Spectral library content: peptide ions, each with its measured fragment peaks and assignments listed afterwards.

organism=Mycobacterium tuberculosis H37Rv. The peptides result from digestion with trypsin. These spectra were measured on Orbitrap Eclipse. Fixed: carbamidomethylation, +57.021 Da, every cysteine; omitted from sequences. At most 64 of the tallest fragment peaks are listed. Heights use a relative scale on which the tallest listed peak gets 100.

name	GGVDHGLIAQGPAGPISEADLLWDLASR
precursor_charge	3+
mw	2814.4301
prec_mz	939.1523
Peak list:
{133.065, 9}; {155.082, 12} = internal GP; {175.119, 14} = y1+; {181.654, 16}; {183.149, 38} = internal PI-CO
{200.104, 8} = internal AQ; {211.144, 8} = internal PI; {226.119, 13} = internal GPA; {262.151, 15} = y2+; {268.165, 10} = internal GPI
{283.139, 8} = internal QGP; {298.178, 10} = internal PIS; {308.073, 10}; {333.190, 18} = y3+; {446.273, 40} = y4+
{465.282, 10}; {503.259, 14} = b11++; {551.786, 10} = b12++; {561.299, 44} = y5+; {580.302, 8}
{607.335, 9}; {608.319, 15} = a7+; {613.285, 9} = internal PISEAD; {615.815, 15} = b14++; {616.318, 16} = b14++ M+1
{621.341, 8}; {636.314, 31} = b7+; {662.315, 10}; {700.191, 8}; {720.876, 10} = b16++
{721.394, 22}; {731.376, 11}; {747.381, 100} = y6+; {749.394, 58} = b8+; {793.418, 14} = y14++
{820.434, 41} = b9+; {860.463, 69} = y7+; {895.429, 9}; {905.962, 12} = y17++; {921.487, 8}
{931.489, 10}; {934.484, 20} = y18++; {948.492, 59} = b10+; {961.494, 8}; {973.547, 39} = y8+
{979.002, 9}; {1005.511, 51} = b11+; {1007.507, 9}; {1042.555, 28}; {1059.549, 9}
{1088.572, 58} = y9+; {1145.603, 9} = a13+; {1159.611, 71} = y10+; {1173.600, 36} = b13+; {1198.694, 8}
{1199.669, 12}; {1203.637, 9}; {1230.623, 59} = b14+; {1258.664, 8}; {1267.640, 9}
{1288.652, 37} = y11+; {1302.674, 11}; {1375.683, 79} = y12+; {1440.781, 9}
Posterior probability: 99%

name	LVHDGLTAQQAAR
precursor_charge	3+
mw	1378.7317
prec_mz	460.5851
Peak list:
{110.071, 32} = Imm-H; {129.066, 9}; {129.102, 6}; {136.076, 6}; {145.097, 8}
{158.093, 14} = y1-NH3+; {175.119, 46} = y1+; {185.165, 11} = a2+; {200.103, 12} = internal AQ; {214.125, 8}
{229.130, 12} = y2-NH3+; {237.135, 7} = internal VH; {240.098, 9}; {246.156, 27} = y2+; {249.099, 39}
{253.094, 33} = internal HD; {278.154, 20}; {304.182, 24}; {310.116, 14} = internal HDG; {311.135, 12}
{317.194, 63} = y3+; {320.172, 5}; {327.141, 5}; {332.206, 6} = b3-H2O+; {345.700, 7}
{348.167, 32}; {350.220, 18} = b3+; {381.220, 8}; {395.208, 13}; {423.200, 17} = internal HDGL
{427.242, 12} = y4-H2O+; {428.228, 27} = y4-NH3+; {430.242, 6}; {433.234, 7}; {437.179, 7}
{443.261, 8}; {445.253, 100} = y4+; {465.246, 11} = b4+; {494.273, 8} = a5+; {506.237, 22}
{517.275, 9}; {522.268, 33} = b5+; {524.250, 6}; {536.286, 6}; {539.262, 11}
{555.301, 9}; {556.285, 65} = y5-NH3+; {573.311, 61} = y5+; {595.287, 7}; {605.305, 18}
{607.356, 18} = a6+; {609.313, 7}; {627.320, 13} = y6-NH3+; {635.352, 30} = b6+; {644.348, 31} = y6+
{676.341, 6}; {692.374, 6}; {713.421, 8}; {714.424, 16}; {718.388, 41} = b7-H2O+
{736.400, 19} = b7+; {789.425, 10} = b8-H2O+; {807.434, 9} = b8+; {824.469, 6}
Posterior probability: 99%